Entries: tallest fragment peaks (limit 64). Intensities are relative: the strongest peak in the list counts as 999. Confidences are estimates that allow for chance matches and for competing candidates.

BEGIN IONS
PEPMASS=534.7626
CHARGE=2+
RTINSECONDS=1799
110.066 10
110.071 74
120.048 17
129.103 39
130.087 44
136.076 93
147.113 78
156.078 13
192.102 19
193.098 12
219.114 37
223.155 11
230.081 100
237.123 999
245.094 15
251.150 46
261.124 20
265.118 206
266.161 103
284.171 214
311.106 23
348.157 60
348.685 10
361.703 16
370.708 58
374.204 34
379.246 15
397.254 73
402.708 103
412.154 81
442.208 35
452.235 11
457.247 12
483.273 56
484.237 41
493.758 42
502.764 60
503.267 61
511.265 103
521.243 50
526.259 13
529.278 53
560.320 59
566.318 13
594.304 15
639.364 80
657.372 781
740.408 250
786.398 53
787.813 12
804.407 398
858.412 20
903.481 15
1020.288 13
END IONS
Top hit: TYM[+15.9949]PYLHK
Reliability: 0.99
Chemical formula: C50H73N11O13S
Calculated monoisotopic mass: 1067.5110 Da
Mass error: -0.3 ppm
Explained intensity: 86%
Bond coverage: 7 of 7
Protein's organism: Homo sapiens
Residues the ladder does not order: none
Ions assigned:
- a2, 237.123
- y5, 657.372
- y6, 804.407
- y6-CH4SO, 740.408
- y2, 284.171
- b2, 265.118
- y6++, 402.708
- y2-H2O, 266.161
- int PYLH, 511.265
- imm. Y, 136.076
- b3, 412.154
- y1, 147.113
- imm. H, 110.071
- y3, 397.254
- p-CH4SO++ M+1, 503.267
- b3-CH4SO, 348.157
- p-CH4SO++, 502.764
- y4, 560.320
- y6-CH4SO++, 370.708
- int M[+15.9949]PYL, 521.243
- int LH, 251.150
- y1-NH3, 130.087
- y7++, 484.237
- y1-H2O, 129.103
- int PYL, 374.204
- int YM[+15.9949], 311.106
- int PY, 261.124
- b7-CH4SO, 858.412
- int M[+15.9949]P, 245.094
- y3-H2O, 379.246
- int LH-CO, 223.155

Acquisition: Taxon: Homo sapiens. Proteolysis was carried out with trypsin. Spectra were acquired by HCD fragmentation.